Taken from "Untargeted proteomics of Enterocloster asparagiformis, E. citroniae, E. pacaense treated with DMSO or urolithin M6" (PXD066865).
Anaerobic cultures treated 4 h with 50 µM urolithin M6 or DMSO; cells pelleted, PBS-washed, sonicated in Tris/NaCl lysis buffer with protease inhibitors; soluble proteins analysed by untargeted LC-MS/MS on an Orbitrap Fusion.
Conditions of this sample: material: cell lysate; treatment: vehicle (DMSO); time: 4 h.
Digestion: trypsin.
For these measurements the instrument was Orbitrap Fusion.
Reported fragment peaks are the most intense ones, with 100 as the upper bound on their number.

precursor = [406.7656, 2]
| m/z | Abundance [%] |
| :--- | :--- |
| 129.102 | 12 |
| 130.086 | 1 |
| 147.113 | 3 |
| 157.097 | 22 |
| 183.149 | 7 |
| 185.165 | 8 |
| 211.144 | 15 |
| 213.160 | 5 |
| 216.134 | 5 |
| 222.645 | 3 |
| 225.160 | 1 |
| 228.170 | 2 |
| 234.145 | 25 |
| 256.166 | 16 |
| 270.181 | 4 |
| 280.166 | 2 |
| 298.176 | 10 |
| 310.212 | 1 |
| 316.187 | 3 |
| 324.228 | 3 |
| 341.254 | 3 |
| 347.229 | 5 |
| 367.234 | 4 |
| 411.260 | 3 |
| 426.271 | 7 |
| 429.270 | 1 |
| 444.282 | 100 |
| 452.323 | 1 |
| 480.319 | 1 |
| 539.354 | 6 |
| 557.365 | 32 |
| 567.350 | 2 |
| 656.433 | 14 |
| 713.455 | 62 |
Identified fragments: {"147.11": "y1", "234.15": "y2", "347.23": "y3", "444.28": "y4", "222.65": "y4++", "557.37": "y5", "656.43": "y6", "713.46": "y7", "157.10": "b2", "256.17": "b3", "130.09": "y1-NH3", "216.13": "y2-H2O", "426.27": "y4-H2O", "539.35": "y5-H2O", "270.18": "y5-H2O++", "129.10": "a2", "228.17": "a3", "183.15": "internal-LP-CO", "185.17": "internal-VL-CO", "211.14": "internal-LP", "213.16": "internal-VL", "280.17": "internal-PLS-H2O", "298.18": "internal-PLS", "310.21": "internal-VLP", "324.23": "internal-LPL", "367.23": "internal-GVLP", "411.26": "internal-LPLS"}
Peptide: VGVLPLSK, almost certain, 99%
Elemental formula: C38H69N9O10
Precursor mass error: -0.1 ppm
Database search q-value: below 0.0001